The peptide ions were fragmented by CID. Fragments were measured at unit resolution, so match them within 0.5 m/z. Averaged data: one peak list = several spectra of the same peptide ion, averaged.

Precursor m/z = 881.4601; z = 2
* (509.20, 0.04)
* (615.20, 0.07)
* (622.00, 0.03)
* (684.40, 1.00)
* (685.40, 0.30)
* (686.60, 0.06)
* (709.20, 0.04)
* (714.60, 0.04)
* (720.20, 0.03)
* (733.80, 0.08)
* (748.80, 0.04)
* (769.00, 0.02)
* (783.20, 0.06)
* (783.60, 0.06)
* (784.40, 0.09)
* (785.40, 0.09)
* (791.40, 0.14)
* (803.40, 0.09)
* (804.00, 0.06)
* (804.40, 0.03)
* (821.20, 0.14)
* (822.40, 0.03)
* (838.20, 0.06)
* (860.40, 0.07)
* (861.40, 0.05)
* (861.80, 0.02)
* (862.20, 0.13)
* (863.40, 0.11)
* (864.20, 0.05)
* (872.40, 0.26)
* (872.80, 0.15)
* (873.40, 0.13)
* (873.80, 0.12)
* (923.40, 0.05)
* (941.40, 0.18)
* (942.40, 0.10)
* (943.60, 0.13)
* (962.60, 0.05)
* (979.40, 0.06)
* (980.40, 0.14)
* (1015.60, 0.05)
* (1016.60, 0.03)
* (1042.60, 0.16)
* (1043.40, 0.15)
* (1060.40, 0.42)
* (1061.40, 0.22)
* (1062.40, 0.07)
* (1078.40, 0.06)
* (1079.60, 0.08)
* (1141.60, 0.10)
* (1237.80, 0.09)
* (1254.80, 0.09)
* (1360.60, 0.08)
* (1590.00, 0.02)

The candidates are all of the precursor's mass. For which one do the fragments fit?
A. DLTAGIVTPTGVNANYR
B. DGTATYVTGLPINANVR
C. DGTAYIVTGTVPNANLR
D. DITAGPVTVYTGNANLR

Answer: C (DGTAYIVTGTVPNANLR). Matching b and y ions: 0 for A, 5 for B, 13 for C and 1 for D.

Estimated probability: 99%
Matched peaks: [(684.40, "y(6)"), (685.40, "y(6) iso1"), (720.20, "b(7)"), (783.60, "y(7)"), (803.40, "b(8)-H2O"), (821.20, "b(8)"), (860.40, "b(9)-H2O"), (861.40, "b(9)-H2O iso1"), (872.40, "p-H2O 2+"), (923.40, "y(9)-H2O"), (941.40, "y(9)"), (942.40, "y(9) iso1"), (979.40, "b(10)"), (1042.60, "y(10)"), (1060.40, "b(11)-H2O"), (1061.40, "b(11)-H2O iso1"), (1078.40, "b(11)"), (1141.60, "y(11)"), (1237.80, "y(12)-NH3"), (1254.80, "y(12)"), (1360.60, "b(14)"), (1590.00, "y(15)")]